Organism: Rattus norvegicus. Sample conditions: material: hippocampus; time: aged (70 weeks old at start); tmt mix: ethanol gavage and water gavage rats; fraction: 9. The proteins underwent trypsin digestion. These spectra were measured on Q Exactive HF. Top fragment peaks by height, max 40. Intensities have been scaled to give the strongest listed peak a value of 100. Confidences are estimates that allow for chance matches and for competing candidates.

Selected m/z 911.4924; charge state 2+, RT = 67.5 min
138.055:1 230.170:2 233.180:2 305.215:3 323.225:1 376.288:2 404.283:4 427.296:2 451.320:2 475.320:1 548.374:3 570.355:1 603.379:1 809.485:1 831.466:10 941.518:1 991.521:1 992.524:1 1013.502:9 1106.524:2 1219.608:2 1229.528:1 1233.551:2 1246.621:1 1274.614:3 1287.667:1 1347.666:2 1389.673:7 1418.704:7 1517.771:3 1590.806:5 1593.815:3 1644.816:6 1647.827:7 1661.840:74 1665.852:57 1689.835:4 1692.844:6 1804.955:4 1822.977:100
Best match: [TMTpro]-VAQLC[Carbamidomethyl]DFNPK[TMTpro], carrying a sodium ion in place of a proton (+21.982 Da) at an undetermined site
Confidence: 0.40
Measured neutral mass: 1820.970 Da
Peak annotations:
138.055 1 n/a
230.170 2 n/a
233.180 2 n/a
305.215 3 cleaved tag
323.225 1 n/a
376.288 2 a1
404.283 4 b1
427.296 2 n/a
451.320 2 y1
475.320 1 b2
548.374 3 y2
570.355 1 n/a
603.379 1 b3
809.485 1 y4
831.466 10 n/a
941.518 1 n/a
991.521 1 n/a
992.524 1 n/a
1013.502 9 b6
1106.524 2 y6
1219.608 2 y7
1229.528 1 n/a
1233.551 2 n/a
1246.621 1 a8
1274.614 3 b8
1287.667 1 n/a
1347.666 2 y8
1389.673 7 n/a
1418.704 7 y9
1517.771 3 n/a
1590.806 5 n/a
1593.815 3 n/a
1644.816 6 n/a
1647.827 7 n/a
1661.840 74 n/a
1665.852 57 n/a
1689.835 4 n/a
1692.844 6 n/a
1804.955 4 n/a
1822.977 100 n/a